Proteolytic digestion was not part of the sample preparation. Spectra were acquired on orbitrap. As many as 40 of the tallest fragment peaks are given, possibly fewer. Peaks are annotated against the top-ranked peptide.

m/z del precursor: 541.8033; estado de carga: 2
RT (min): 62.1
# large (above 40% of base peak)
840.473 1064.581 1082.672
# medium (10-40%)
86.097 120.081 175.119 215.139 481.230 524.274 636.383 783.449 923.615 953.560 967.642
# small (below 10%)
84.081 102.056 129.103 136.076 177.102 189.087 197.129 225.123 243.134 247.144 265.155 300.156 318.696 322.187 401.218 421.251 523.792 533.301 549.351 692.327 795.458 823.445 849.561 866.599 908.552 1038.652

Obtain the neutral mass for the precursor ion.
1081.592 Da, obtained as 2 × (m/z − 1.00728).

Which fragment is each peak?
mz,ion
84.081,K-NH3 immonium
86.097,L/I immonium
102.056,a1
120.081,F immonium
175.119,y1
215.139,a2
225.123,b2-H2O
243.134,b2
247.144,int VF
300.156,b3
318.696,y5(2+)
322.187,y2
421.251,y3
549.351,y4
636.383,y5
783.449,y6
823.445,y7-NH3
840.473,y7
953.560,y8

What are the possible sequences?
ELGFSKVFR
Chance of being right: 99%

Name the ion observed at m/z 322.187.
The signal at m/z 322.187 is annotated y2: the last 2 residues (FR), charge 1+.

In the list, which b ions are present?
b2 and b3.